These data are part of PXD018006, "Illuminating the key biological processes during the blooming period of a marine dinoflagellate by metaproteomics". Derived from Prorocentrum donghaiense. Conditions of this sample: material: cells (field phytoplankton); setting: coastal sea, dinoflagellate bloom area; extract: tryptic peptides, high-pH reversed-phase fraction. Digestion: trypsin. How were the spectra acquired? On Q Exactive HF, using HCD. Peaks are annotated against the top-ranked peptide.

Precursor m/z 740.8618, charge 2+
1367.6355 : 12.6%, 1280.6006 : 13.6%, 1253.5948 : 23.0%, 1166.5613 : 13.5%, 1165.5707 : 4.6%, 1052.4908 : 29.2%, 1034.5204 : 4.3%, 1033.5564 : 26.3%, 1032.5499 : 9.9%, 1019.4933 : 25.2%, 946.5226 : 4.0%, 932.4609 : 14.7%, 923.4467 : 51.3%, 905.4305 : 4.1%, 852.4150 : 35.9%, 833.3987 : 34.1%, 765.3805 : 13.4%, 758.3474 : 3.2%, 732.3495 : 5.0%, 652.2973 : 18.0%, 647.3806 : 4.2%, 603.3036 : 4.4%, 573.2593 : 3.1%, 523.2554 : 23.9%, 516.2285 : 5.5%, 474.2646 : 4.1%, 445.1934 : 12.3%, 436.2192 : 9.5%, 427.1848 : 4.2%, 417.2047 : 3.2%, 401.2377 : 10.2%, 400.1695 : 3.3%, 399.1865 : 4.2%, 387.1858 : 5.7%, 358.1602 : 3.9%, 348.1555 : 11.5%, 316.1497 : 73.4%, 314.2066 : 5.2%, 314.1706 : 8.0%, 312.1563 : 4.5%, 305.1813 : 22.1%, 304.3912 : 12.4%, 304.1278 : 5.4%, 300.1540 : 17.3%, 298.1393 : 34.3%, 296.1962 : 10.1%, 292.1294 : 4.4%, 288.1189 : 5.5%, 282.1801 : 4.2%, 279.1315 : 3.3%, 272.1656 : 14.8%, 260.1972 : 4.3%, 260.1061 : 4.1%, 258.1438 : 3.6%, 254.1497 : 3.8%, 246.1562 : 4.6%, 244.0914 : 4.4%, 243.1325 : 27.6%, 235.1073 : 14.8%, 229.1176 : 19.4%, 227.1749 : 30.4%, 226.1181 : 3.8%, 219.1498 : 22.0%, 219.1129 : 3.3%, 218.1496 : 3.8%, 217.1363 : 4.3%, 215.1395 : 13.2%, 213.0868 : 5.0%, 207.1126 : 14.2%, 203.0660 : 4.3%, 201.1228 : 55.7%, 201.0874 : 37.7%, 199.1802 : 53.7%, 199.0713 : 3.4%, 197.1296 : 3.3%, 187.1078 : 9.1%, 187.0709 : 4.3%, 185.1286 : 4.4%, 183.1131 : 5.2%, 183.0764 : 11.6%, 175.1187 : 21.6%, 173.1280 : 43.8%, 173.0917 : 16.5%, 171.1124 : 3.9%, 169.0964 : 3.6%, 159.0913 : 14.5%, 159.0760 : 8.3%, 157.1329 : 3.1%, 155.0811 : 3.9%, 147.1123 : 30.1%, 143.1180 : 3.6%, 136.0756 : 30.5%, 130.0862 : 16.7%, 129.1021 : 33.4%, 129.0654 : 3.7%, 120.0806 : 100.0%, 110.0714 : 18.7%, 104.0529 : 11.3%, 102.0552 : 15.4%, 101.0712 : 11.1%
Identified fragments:
Imm-E 102.06
Imm-M 104.05
y1-H2O 129.10
y1-NH3 130.09
y1 147.11
a2 173.13
b2-H2O 183.11
b2 201.12
y2 218.15
int EAS 288.12
b3-H2O 298.14
y3 305.18
int LEA 314.17
b3 316.15
int DLE 358.16
y4 436.22
int SDLE 445.19
y5 523.26
y6 652.30
p-NH3²⁺ 732.35
y7 765.38
y8 852.42
y9-H2O 905.43
y9 923.45
y10 1052.49
y11 1165.57
y12 1280.60
y13 1367.64
First choice: ISDLEASIQ[Deamidated]SMSAK, very high, 99%
Elemental formula: C61H105N15O25S | Share of listed intensity explained: 41% | Cleavages seen: 13 of 13 | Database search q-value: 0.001 | Order not fixed by the main ion series: none